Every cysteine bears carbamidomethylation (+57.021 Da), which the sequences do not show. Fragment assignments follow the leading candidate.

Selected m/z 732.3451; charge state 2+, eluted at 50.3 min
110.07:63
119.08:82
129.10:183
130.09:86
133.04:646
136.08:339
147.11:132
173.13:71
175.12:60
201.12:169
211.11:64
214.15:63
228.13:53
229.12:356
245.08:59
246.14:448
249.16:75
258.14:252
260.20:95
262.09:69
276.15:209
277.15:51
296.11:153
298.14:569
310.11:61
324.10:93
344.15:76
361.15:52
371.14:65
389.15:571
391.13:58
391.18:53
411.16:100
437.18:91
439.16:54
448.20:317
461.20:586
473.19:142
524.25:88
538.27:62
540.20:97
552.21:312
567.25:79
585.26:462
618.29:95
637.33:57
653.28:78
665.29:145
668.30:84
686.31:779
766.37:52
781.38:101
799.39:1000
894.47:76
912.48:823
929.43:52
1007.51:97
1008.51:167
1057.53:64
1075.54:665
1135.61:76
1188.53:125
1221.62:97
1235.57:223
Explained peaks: y7+ (799.39); y8+ (912.48); y6+ (686.31); y9+ (1075.54); imm. C(cam) (133.04); b3+ (389.15); y5+ (585.26); b2+ (229.12); imm. Y (136.08); y4+ (448.20); b4+ (552.21); y2-H2O+ (258.14); y10+ (1235.57); y2+ (276.15); y1-H2O+ (129.10); a2+ (201.12); int. CY-CO (296.11); b5+ (665.29); y1+ (147.11); b10+ (1188.53); y7-H2O+ (781.38); int. THGD (411.16); y10++ (618.29); int. CY (324.10); int. LCY (437.18); y1-NH3+ (130.09); y6-H2O+ (668.30); y5-H2O+ (567.25); y8-H2O+ (894.47); int. YI-CO (249.16); b3-H2O+ (371.14); b2-H2O+ (211.11); y9-H2O+ (1057.53); imm. H (110.07); y9++ (538.27); int. HGD (310.11); int. DE (245.08); int. HGDE (439.16); y3+ (391.18); a3+ (361.15); int. YI (277.15)
First choice: (fo)-SLCYIITHGDEK, 50%; else S(fo)LCYIITHGDEK, 40%
Localization is not certain.
Protein: Myosin regulatory light chain 2, atrial isoform (MYL7, Q01449) | Taxon: Homo sapiens

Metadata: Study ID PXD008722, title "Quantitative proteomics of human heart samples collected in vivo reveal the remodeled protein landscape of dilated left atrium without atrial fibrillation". Species sampled: Homo sapiens. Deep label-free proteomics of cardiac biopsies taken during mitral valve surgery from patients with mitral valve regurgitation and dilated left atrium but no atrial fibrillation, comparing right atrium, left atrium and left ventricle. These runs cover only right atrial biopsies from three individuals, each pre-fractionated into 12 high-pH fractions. Experimental condition: material: right atrium biopsy; clinical group: mitral valve regurgitation; fraction: 12. Proteins were digested with trypsin. The spectra come from Q Exactive, and fragmentation was by HCD.